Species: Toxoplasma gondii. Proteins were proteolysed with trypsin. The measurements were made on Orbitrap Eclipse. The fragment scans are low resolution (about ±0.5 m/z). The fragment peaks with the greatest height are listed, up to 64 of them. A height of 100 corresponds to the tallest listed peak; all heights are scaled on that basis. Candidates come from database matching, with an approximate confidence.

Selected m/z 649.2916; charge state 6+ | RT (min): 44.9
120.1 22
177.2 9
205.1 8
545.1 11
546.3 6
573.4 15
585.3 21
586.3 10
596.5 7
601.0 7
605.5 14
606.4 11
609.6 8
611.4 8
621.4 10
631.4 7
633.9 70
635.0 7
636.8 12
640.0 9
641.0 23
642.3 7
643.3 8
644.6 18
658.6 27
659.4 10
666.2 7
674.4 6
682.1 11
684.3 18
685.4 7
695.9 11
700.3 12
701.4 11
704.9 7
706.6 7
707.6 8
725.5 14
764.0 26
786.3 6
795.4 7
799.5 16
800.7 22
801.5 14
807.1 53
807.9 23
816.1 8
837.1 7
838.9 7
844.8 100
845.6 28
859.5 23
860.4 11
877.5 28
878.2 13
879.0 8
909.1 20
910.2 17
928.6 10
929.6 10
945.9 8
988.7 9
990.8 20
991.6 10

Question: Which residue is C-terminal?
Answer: Arginine, symbol R.

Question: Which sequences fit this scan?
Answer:
1. VAREEVDEEGFVIEDGHYVSGSEHEGREESTC(+57.02)PR (confident, 99%)

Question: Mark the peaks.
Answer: {"y7+": 878.2, "y9++": 546.3, "y16++": 909.1, "y17++": 990.8, "y18+++": 706.6, "y20+++": 764.0, "y21+++": 807.1, "y22+++": 844.8, "y23+++": 877.5, "b5+": 585.3, "b6+": 684.3, "b7+": 799.5, "b11++": 631.4, "y19+++ or b19+++": 725.5, "b15++ or y15++": 859.5, "immonium F": 120.1, "b5+ isotope": 586.3, "b6+ isotope": 685.4}

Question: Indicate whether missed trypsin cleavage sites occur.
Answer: Cleavage was missed after R3 and R27, for a total of 2.

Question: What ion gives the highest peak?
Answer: The ion at m/z 844.8 is y22+++, corresponding to the last 22 residues (IEDGHYVSGSEHEGREESTCPR), charge 3+.

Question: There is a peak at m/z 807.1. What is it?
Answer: That's y21+++ at m/z 807.1, in other words the last 21 residues (EDGHYVSGSEHEGREESTCPR), charge 3+.